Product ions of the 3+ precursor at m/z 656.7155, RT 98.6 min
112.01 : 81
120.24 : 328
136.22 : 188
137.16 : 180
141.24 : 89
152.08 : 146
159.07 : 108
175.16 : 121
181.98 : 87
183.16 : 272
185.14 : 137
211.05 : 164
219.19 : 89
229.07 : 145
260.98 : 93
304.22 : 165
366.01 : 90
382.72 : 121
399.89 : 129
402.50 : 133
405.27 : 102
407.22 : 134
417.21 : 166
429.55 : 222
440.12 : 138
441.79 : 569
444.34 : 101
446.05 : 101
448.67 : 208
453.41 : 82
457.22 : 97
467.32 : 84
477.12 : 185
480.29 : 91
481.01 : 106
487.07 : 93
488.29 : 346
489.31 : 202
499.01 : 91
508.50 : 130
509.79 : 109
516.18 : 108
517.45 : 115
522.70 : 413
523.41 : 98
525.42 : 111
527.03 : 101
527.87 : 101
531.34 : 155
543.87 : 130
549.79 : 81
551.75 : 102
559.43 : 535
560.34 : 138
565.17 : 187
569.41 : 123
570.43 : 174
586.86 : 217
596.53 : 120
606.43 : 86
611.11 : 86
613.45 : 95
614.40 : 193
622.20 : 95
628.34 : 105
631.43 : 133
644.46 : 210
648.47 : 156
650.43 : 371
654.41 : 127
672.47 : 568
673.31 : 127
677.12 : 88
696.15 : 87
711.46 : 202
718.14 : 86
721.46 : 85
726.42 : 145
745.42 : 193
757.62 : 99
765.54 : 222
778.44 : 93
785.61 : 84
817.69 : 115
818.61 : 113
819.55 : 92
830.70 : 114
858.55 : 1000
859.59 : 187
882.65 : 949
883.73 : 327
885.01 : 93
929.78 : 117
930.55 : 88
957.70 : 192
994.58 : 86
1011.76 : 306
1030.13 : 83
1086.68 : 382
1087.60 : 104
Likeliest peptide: LREAAIGFVEPLIAALER (prob. 0.99)
Chemical formula: C90H150N24O25
Calculated mass: 1967.1204 Da
Precursor mass error: +2.2 ppm
Share of listed intensity explained: 40%
Backbone bonds with an ion: 10 of 17
Observed mass: 1967.125 Da
Fragment annotation: {"y1+": 175.16, "y2+": 304.22, "y4+": 488.29, "y5+": 559.43, "y6+": 672.47, "y7+": 785.61, "y8+": 882.65, "y8++": 441.79, "y9+": 1011.76, "b7+": 711.46, "b8+": 858.55, "b9+": 957.70, "b10+": 1086.68, "b10++": 543.87, "b5-H2O+": 523.41, "immonium F": 120.24, "y5+ isotope": 560.34, "y6+ isotope": 673.31, "b8+ isotope": 859.59, "y8+ isotope": 883.73, "b10+ isotope": 1087.60}

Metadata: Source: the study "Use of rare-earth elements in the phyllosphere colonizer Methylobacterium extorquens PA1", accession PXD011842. Taxon: Methylorubrum extorquens PA1. Experimental condition: strain: PA1; material: bacterial cells. Proteolysis: trypsin. Spectra from Orbitrap Fusion, fragmentation method HCD. Low-resolution MS/MS; allow 0.5 m/z on fragment masses.